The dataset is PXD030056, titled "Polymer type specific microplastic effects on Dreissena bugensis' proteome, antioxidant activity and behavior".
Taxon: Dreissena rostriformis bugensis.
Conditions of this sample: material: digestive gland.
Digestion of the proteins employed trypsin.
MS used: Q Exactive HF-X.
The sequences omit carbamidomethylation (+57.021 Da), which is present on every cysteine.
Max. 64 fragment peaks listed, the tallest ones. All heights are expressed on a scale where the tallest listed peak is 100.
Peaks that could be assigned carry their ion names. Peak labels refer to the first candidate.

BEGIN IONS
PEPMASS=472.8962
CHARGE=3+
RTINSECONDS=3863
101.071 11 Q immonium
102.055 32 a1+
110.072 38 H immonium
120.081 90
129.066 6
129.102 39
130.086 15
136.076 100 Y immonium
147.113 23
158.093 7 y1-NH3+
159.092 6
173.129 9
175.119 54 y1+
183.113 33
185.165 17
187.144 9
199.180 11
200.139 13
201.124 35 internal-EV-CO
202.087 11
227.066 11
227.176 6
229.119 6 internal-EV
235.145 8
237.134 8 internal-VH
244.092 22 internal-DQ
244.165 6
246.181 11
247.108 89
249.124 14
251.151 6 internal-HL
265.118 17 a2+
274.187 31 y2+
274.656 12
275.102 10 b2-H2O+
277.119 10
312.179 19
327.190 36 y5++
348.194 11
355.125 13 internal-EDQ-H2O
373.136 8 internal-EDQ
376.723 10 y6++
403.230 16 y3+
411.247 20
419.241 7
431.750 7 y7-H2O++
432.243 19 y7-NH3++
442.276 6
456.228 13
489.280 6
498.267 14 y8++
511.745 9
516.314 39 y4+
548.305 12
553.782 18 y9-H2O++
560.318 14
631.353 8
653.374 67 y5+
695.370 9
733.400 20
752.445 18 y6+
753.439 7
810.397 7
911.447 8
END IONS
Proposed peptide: EYEDQVHLEVR, 0.99
Calculated monoisotopic mass: 1415.6681 Da
Matched intensity: 51%
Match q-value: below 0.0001